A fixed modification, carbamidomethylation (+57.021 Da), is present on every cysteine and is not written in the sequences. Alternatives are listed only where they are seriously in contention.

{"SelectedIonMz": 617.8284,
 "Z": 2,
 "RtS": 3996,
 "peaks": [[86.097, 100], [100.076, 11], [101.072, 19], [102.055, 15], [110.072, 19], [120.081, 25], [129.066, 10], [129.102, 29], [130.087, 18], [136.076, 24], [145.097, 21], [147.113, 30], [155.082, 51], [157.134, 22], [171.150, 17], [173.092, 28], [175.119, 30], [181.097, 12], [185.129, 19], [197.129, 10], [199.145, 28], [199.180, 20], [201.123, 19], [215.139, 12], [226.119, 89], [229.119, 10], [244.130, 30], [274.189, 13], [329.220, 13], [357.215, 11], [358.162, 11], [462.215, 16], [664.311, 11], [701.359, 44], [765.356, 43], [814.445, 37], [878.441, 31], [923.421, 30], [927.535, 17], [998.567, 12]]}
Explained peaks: 175.119 = y1, 274.189 = y2, 664.311 = y5, 765.356 = y6, 878.441 = y7, 173.092 = b2, 244.130 = b3, 357.215 = b4, 701.359 = y6-CH4SO, 814.445 = y7-CH4SO, 998.567 = y9-CH4SO, 155.082 = b2-H2O, 226.119 = b3-H2O, 145.097 = a2, 329.220 = a4, 157.134 = internal AL-CO, 185.129 = internal AL, 197.129 = internal LT-H2O, 201.123 = internal EV-CO, 215.139 = internal LT, 229.119 = internal EV, 86.097 = L/I immonium, 102.055 = E immonium
Top candidate: ATALLTM[Oxidation]NEVR
Probability: 99%
Modified residues: oxidation on M7 | Chemical formula: C51H91N15O18S | Theoretical neutral mass: 1233.6387 Da | Source protein: peptidylprolyl isomerase (fkb-6, O45418) | Observed mass: 1233.642 Da

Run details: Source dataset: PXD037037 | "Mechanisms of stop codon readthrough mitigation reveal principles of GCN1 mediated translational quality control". Species in the dataset: Caenorhabditis elegans and Homo sapiens. Protein cleavage by trypsin. Instrument: Q Exactive HF (fragmentation by HCD).